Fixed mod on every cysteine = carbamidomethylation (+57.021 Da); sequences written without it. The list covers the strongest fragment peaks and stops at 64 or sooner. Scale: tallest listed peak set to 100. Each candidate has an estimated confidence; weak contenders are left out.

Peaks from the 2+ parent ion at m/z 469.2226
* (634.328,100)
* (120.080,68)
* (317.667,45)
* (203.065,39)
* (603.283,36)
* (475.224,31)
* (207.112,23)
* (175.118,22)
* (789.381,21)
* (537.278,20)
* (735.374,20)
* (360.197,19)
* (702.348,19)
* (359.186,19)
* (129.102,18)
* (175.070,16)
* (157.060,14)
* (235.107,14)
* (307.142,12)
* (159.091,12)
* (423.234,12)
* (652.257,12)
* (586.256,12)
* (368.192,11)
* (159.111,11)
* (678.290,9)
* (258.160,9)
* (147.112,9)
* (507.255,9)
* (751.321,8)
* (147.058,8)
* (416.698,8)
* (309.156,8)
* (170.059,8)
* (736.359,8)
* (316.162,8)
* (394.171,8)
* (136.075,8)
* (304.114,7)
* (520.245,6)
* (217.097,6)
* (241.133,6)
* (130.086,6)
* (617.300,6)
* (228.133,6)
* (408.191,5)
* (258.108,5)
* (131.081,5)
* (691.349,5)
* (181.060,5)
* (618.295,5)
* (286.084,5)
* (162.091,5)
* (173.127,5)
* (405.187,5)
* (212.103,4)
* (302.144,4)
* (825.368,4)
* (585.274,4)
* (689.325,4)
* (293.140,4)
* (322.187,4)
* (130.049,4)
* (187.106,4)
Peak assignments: y(5)+ = 634.328; immonium F = 120.080; y(5)++ = 317.667; b(2)+ = 203.065; y(1)+ = 175.118; y(4)+ = 537.278; y(6)+ = 735.374; y(6)-H2O++ = 359.186; a(2)+ = 175.070; y(3)+ = 423.234; y(6)++ = 368.192; y(7)-H2O++ = 416.698; y(5)-NH3++ = 309.156; b(3)+ = 304.114; y(4)-NH3+ = 520.245; y(5)-NH3+ = 617.300; internal PN = 212.103; y(2)+ = 322.187
Shortlist:
1. SDTPNTFR (prob. 0.99)
Chemical formula: C39H60N12O15 | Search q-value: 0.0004 | Measured neutral mass: 936.431 Da | Stretches of unproven order: S1-D2

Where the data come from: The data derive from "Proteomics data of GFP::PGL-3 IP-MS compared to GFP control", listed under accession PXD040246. The sample was taken from Caenorhabditis elegans. Sample conditions: material: embryos; treatment: heat stress (26 °C); extract: GFP-Trap immunoprecipitation. Protease: trypsin. Data were collected with HCD fragmentation on Orbitrap Exploris 480.